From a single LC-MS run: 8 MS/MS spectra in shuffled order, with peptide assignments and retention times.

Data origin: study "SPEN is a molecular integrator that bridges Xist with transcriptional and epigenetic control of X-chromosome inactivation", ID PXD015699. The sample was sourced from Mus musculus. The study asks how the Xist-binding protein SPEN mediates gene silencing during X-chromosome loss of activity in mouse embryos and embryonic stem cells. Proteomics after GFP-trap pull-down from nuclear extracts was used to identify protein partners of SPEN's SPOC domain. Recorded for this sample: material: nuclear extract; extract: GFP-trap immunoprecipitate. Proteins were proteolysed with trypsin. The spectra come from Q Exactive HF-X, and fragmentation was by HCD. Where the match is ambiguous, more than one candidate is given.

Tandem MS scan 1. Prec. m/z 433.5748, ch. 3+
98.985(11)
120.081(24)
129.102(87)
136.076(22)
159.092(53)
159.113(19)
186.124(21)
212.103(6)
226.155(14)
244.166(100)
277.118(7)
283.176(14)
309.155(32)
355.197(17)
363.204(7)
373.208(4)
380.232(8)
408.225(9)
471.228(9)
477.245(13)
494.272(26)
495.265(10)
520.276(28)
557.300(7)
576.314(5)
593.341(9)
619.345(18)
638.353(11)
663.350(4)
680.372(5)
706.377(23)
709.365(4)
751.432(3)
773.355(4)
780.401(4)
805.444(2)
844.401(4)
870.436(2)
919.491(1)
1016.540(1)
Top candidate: GKPPNVSVFEPK, 99%
Explained peaks: 244.166 y2, 373.208 y3, 520.276 y4, 619.345 y5, 706.377 y6, 805.444 y7, 919.491 y8, 1016.540 y9, 557.300 y10^2+, 186.124 b2, 283.176 b3, 380.232 b4, 494.272 b5, 593.341 b6, 680.372 b7, 129.102 y1-18, 226.155 y2-18, 355.197 y3-18, 363.204 b4-17, 477.245 b5-17, 576.314 b6-17, 663.350 b7-17, 212.103 int PN, 277.118 int FE, 309.155 int PPN, 408.225 int PPNV, 120.081 imm. F
Recorded at 36.9 min

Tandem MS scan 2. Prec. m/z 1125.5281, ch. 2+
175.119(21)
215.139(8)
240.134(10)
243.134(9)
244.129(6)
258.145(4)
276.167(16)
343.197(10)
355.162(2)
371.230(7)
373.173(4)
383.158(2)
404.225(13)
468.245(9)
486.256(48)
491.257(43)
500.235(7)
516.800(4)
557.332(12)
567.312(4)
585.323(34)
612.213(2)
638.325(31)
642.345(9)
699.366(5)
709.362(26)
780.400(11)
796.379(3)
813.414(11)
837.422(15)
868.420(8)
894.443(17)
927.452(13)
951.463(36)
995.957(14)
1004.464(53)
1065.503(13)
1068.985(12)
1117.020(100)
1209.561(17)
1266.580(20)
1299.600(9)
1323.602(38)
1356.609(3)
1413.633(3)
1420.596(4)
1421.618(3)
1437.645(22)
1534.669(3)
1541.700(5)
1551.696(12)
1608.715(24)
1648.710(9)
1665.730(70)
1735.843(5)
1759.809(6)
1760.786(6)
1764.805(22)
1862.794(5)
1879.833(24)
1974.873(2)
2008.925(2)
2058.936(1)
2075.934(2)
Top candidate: IEKDVGGNNGGSGNGGGAAFSQTR, 99%
Explained peaks: 175.119 y1, 276.167 y2, 404.225 y3, 491.257 y4, 638.325 y5, 709.362 y6, 780.400 y7, 837.422 y8, 894.443 y9, 951.463 y10, 1065.503 y11, 1209.561 y13, 1266.580 y14, 1323.602 y15, 1437.645 y16, 1551.696 y17, 1608.715 y18, 1665.730 y19, 1764.805 y20, 1879.833 y21, 1004.464 y22^2+, 1068.985 y23^2+, 243.134 b2, 371.230 b3, 486.256 b4, 585.323 b5, 642.345 b6, 699.366 b7, 813.414 b8, 927.452 b9, 1299.600 b14, 1356.609 b15, 1413.633 b16, 1541.700 b18, 1759.809 b20, 1974.873 b22, 2075.934 b23, 1534.669 y17-17, 1648.710 y19-17, 1862.794 y21-17, 995.957 y22-17^2+, 468.245 b4-18, 567.312 b5-18, 796.379 b8-17, 215.139 a2, 557.332 a5, 1117.020 precursor-17^2+, 240.134 int EK-18, 244.129 int KD, 258.145 int EK, 343.197 int KDV, 355.162 int EKD-18, 373.173 int EKD
Recorded at 27.7 min

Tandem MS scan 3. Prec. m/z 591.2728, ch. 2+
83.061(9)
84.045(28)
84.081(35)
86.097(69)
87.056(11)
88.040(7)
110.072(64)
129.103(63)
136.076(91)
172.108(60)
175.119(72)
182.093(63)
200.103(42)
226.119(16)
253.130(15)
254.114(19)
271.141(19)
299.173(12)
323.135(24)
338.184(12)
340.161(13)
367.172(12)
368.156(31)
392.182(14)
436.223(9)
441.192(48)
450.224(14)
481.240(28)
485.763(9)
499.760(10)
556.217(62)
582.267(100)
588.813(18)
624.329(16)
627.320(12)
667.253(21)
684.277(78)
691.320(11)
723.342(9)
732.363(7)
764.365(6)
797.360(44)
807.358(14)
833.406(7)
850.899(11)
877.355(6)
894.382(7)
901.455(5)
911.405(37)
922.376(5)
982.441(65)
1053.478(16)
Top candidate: QAANLQDCYR, 99%
Explained peaks: 175.119 y1, 338.184 y2, 441.192 y3, 556.217 y4, 684.277 y5, 797.360 y6, 911.405 y7, 982.441 y8, 1053.478 y9, 200.103 b2, 271.141 b3, 667.253 y5-17, 894.382 y7-17, 182.093 b2-18, 253.130 b3-18, 254.114 b3-17, 367.172 b4-18, 368.156 b4-17, 481.240 b5-17, 723.342 b7-18, 172.108 a2, 582.267 precursor-18^2+, 299.173 int ANL, 84.045 imm. Q-17, 86.097 imm. L/I, 87.056 imm. N, 88.040 imm. D, 136.076 imm. Y
Recorded at 34.2 min

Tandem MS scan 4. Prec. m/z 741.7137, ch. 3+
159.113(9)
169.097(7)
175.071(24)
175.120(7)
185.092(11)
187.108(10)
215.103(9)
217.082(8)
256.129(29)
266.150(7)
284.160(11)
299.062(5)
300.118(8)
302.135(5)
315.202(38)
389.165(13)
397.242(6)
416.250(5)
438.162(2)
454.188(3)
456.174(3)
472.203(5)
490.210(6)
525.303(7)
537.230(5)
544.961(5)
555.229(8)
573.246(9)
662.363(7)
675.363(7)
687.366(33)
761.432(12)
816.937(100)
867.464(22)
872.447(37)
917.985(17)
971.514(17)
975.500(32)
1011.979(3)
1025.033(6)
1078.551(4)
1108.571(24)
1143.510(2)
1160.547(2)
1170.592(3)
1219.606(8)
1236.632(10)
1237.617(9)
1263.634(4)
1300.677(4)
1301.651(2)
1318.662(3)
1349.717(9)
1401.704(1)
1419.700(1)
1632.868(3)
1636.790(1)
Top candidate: SSVDTTPSVIQHVGQPSSTPAK, 99%
Explained peaks: 315.202 y3, 416.250 y4, 687.366 y7, 872.447 y9, 971.514 y10, 1108.571 y11, 1236.632 y12, 1349.717 y13, 675.363 y13^2+, 1632.868 y16, 816.937 y16^2+, 867.464 y17^2+, 917.985 y18^2+, 975.500 y19^2+, 1025.033 y20^2+, 175.071 b2, 389.165 b4, 490.210 b5, 1219.606 y12-17, 256.129 b3-18, 472.203 b5-18, 573.246 b6-18, 159.113 int SV-28, 169.097 int PA, 185.092 int PS, 187.108 int SV, 215.103 int VD, 217.082 int DT, 266.150 int PSV-18, 284.160 int PSV, 302.135 int SVD, 397.242 int PSVI, 525.303 int PSVIQ, 662.363 int PSVIQH
Recorded at 42.6 min

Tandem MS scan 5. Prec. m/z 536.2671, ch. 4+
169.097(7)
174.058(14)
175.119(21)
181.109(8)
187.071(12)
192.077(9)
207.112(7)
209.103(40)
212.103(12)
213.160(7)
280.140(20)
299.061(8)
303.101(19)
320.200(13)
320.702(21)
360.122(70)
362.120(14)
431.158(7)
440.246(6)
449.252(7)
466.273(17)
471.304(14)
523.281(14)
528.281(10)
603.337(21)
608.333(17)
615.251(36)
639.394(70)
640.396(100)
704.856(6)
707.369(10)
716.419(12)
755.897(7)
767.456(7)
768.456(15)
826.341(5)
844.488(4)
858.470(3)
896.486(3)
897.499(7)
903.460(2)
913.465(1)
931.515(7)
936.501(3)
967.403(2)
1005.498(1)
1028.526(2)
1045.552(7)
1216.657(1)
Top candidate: AHAYGDPNTGLNSQLHYKR, 99%
Explained peaks: 175.119 y1, 466.273 y3, 603.337 y4, 716.419 y5, 844.488 y6, 931.515 y7, 1045.552 y8, 523.281 y8^2+, 608.333 y10^2+, 209.103 b2, 280.140 b3, 615.251 b6, 826.341 b8, 449.252 y3-17, 1028.526 y8-17, 707.369 y12-17^2+, 755.897 y13-17^2+, 181.109 a2
Recorded at 29.4 min

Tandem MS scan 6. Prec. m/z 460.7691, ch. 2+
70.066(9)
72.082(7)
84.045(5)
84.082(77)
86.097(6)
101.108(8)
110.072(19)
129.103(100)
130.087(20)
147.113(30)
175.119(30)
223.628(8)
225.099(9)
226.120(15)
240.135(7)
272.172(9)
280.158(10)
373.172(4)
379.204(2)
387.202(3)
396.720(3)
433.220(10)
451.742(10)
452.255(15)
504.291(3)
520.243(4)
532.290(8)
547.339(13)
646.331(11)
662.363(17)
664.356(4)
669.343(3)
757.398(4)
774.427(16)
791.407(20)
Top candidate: RFEVNKK, 95%
Explained peaks: 147.113 y1, 433.220 b3, 532.290 b4, 646.331 b5, 774.427 b6, 129.103 y1-18, 130.087 y1-17, 757.398 b6-17, 379.204 b6-17^2+, 504.291 a4, 452.255 precursor-17^2+, 72.082 imm. V, 84.045 imm. E-18, 84.082 imm. K-17, 101.108 imm. K
Further peaks fit a co-eluting peptide: KEDFKPR, charge 2, m/z 460.25; its peaks: 175.119 y1, 272.172 y2, 373.172 b3, 520.243 b4, 547.339 y4, 662.363 y5, 791.407 y6
Recorded at 17.1 min

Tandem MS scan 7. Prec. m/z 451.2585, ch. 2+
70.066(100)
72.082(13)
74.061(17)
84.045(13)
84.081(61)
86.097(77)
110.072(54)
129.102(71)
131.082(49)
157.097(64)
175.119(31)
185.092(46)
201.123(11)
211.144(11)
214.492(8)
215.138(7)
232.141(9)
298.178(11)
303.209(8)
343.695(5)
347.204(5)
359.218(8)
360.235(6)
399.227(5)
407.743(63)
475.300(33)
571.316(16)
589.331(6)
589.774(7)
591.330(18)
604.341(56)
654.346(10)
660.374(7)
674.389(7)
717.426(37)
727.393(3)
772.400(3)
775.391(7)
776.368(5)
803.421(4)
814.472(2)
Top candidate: SPLEATRK, 99%
Explained peaks: 475.300 y4, 604.341 y5, 717.426 y6, 359.218 y6^2+, 814.472 y7, 407.743 y7^2+, 185.092 b2, 298.178 b3, 129.102 y1-18, 399.227 y7-17^2+, 157.097 a2, 211.144 int PL, 70.066 imm. P, 74.061 imm. T, 84.045 imm. E-18, 84.081 imm. K-17, 86.097 imm. L/I
Recorded at 18.7 min

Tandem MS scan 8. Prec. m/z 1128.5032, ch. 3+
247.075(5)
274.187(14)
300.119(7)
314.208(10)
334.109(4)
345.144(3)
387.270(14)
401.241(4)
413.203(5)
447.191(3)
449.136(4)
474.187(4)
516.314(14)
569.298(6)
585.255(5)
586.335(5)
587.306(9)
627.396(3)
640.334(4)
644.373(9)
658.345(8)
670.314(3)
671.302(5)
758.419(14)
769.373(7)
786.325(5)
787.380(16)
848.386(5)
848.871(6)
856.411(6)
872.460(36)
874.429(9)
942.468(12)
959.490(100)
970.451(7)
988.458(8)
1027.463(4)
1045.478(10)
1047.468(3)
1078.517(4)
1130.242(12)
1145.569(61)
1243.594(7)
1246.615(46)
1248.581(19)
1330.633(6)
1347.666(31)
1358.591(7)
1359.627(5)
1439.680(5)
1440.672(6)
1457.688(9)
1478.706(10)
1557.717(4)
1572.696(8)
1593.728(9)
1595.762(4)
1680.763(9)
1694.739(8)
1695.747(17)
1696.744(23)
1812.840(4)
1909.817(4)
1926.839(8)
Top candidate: TLVSGEAESNGPTDVDMSDMTTWSNNQELVR, 99%
Explained peaks: 274.187 y2, 387.270 y3, 516.314 y4, 644.373 y5, 758.419 y6, 872.460 y7, 959.490 y8, 1145.569 y9, 1246.615 y10, 1347.666 y11, 1478.706 y12, 1593.728 y13, 1680.763 y14, 1926.839 y16, 314.208 b3, 401.241 b4, 587.306 b6, 658.345 b7, 787.380 b8, 874.429 b9, 988.458 b10, 1045.478 b11, 1243.594 b13, 1358.591 b14, 1457.688 b15, 1572.696 b16, 942.468 y8-17, 1330.633 y11-17, 1909.817 y16-17, 569.298 b6-18, 640.334 b7-18, 769.373 b8-18, 856.411 b9-18, 970.451 b10-18, 1027.463 b11-18, 1439.680 b15-18, 247.075 int DM, 334.109 int DMS, 413.203 int PTDV, 449.136 int DMSD, 1440.672 b15-18 13C
Recorded at 79.9 min